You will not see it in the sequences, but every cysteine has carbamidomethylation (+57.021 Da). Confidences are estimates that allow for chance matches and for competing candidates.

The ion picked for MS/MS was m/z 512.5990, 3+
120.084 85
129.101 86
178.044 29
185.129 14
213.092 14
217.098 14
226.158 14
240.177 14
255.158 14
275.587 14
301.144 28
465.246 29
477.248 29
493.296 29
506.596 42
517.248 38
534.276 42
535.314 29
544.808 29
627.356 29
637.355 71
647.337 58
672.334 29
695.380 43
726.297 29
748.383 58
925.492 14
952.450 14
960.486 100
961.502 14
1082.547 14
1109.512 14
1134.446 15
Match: FDGKKPDTLGSNTR
Confidence in the match: 99%
Mods: none | Elemental formula: C65H106N20O23 | Precursor mass error: +0.8 ppm | Share of listed intensity explained: 57% | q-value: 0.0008 | Precursor neutral mass: 1534.775 Da
Ion assignments:
* 477.248 = y4
* 534.276 = y5
* 647.337 = y6
* 748.383 = y7
* 960.486 = y9
* 544.808 = y10 2+
* 637.355 = y12 2+
* 517.248 = y5-NH3
* 672.334 = b13-H2O 2+
* 120.084 = a1
* 506.596 = parent-H2O 3+
* 213.092 = internal PD
* 226.158 = internal KP
* 961.502 = y9 isotope

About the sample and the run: Protein digestion was performed with trypsin.